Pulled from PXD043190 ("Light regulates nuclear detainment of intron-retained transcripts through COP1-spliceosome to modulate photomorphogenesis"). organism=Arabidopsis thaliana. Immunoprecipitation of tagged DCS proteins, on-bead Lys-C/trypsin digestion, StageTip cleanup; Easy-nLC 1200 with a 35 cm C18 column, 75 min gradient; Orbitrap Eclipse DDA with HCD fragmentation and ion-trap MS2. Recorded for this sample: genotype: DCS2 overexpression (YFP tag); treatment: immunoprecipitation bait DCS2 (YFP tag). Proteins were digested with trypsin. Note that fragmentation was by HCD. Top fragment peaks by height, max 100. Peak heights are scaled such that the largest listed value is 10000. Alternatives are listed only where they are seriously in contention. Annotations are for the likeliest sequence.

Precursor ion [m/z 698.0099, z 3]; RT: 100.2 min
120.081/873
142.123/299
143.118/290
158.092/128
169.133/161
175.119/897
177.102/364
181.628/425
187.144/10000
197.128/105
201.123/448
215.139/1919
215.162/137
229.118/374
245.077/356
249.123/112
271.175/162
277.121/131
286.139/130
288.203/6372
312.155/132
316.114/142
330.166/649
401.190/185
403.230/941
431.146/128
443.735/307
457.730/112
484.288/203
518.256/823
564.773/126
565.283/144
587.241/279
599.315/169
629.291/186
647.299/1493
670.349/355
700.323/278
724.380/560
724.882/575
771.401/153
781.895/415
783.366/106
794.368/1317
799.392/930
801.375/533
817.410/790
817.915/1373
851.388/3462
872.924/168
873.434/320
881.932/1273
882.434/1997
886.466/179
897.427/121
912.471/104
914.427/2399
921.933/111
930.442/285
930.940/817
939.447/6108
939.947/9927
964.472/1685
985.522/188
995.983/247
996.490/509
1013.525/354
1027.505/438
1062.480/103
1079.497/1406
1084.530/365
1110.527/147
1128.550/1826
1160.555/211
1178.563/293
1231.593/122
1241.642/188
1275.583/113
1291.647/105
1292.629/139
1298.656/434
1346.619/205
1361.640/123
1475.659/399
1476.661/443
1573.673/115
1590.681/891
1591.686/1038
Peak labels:
- y1+ +R, 175.119
- y2+ +I, 288.203
- y3+ +D, 403.230
- y4+ +D, 518.256
- y5+ +E, 647.299
- y6+ +F, 794.368
- y7+ +G, 851.388
- y8+ +L, 964.472
- y9+ +D, 1079.497
- y10+ +V, 1178.563
- y11+ +L, 1291.647
- y12++ +R, 724.380
- y13++ +D, 781.895
- y14++ +A, 817.410
- y15++ +E, 881.932
- y16++ +D, 939.447
- y17++ +L, 995.983
- b2+ +TL, 215.139
- b3+ +D, 330.166
- b7+, 801.375
- b7++, 401.190
- b8++ +L, 457.730
- b9+ +V, 1013.525
- b10+ +D, 1128.550
- b10++, 564.773
- b11+ +L, 1241.642
- b12+ +G, 1298.656
- y1-NH3+, 158.092
- y2-NH3+, 271.175
- y5-H2O+, 629.291
- y9-NH3+, 1062.480
- y10-H2O+, 1160.555
- y15-H2O++, 872.924
- y16-H2O++, 930.442
- y16-NH3++, 930.940
- b2-H2O+, 197.128
- b3-H2O+, 312.155
- b7-H2O+, 783.366
- b8-NH3+, 897.427
- b9-NH3+, 996.490
- a2+, 187.144
- internal LD-CO, 201.123
- internal LD, 229.118
- internal DE, 245.077
- internal FE-CO, 249.123
- internal FE, 277.121
- internal DLG, 286.139
- internal DEA, 316.114
- internal DRLV, 484.288
- F immonium, 120.081
- y12++ 13C, 724.882
- y14++ 13C, 817.915
- y15-H2O++ 13C, 873.434
- y15++ 13C, 882.434
- y16++ 13C, 939.947
Best hit: TLDEADRLVDLGFEDDIR
Confidence: confident, 99%
Elemental formula: C89H142N24O34
Calculated mass: 2091.0120 Da
Precursor error: -2.0 ppm
Precursor neutral mass: 2091.008 Da
Order not fixed by the main ion series: none